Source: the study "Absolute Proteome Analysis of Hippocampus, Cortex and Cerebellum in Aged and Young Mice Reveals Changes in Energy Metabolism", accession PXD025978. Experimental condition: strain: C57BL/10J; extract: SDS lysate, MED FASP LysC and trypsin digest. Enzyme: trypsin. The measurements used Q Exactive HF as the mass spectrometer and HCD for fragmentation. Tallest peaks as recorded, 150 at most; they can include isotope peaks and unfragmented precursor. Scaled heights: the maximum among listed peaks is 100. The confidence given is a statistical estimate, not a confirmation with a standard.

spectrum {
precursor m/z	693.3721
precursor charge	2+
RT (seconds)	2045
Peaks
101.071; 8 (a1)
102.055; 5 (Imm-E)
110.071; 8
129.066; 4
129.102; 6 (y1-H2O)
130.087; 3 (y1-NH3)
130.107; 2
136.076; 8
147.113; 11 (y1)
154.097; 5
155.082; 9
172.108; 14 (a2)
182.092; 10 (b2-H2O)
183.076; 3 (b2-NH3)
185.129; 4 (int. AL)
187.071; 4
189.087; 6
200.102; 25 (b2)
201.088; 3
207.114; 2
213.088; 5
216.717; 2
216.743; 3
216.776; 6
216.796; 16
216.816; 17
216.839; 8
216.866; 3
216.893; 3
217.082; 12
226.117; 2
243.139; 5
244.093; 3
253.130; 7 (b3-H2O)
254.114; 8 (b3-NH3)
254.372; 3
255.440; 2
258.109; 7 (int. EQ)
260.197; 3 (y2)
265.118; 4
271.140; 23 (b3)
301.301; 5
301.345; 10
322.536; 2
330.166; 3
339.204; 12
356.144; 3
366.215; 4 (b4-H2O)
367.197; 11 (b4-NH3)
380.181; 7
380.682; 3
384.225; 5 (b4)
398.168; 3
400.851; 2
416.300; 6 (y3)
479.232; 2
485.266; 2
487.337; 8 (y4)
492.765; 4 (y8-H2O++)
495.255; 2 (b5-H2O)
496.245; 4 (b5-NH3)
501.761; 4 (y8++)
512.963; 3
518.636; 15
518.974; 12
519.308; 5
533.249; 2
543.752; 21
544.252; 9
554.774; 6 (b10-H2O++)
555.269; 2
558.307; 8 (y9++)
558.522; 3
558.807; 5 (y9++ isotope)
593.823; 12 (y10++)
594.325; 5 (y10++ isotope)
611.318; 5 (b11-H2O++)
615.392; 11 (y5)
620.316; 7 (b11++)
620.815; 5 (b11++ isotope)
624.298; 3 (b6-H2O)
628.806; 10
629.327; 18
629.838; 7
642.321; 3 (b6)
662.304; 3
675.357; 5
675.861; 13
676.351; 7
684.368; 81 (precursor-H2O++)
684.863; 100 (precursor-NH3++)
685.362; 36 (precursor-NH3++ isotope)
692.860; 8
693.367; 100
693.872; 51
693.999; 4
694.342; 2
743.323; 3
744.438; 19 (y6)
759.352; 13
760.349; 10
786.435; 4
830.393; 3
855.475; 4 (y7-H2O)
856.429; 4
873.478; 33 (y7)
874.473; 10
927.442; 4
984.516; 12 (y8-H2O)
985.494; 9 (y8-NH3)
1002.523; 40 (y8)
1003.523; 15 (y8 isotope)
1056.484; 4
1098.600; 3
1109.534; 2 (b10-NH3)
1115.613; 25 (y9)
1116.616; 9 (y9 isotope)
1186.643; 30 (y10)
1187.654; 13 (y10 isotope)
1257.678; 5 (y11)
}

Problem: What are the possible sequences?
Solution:
  QAALEEEQARLK, probability 99%

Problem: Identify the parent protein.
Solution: Phosphatidylinositol-binding clathrin assembly protein (Picalm, Q7M6Y3), residues 325 to 336.